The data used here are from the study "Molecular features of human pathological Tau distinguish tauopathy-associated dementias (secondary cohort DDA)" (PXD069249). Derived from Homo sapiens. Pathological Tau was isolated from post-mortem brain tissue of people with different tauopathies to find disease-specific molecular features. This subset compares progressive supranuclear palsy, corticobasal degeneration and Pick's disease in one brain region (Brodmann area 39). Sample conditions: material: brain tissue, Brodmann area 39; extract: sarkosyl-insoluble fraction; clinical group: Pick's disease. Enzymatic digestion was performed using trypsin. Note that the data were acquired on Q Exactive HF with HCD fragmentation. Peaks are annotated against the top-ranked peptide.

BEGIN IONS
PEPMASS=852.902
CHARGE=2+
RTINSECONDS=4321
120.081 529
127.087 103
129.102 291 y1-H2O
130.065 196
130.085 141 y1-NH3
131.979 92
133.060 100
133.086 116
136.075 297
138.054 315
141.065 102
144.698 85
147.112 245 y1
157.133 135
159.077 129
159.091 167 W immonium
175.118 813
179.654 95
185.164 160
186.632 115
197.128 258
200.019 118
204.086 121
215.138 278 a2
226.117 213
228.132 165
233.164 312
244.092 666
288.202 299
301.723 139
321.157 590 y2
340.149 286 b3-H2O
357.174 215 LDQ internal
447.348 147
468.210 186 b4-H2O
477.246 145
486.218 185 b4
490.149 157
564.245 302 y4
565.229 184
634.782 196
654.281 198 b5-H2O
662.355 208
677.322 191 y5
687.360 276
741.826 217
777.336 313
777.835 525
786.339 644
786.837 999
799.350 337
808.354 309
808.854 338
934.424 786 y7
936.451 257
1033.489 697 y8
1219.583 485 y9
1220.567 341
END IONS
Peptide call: ELDQWVEQLNEC[+71.0371]K 0.99
Modified residues: propionamide on C12
Share of listed intensity explained: 32%
Cleavages seen: 7 of 12
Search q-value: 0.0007
Protein: Serine/threonine-protein phosphatase 2A catalytic subunit beta isoform (PPP2CB, P62714)
Location: 9-21
Organism: Homo sapiens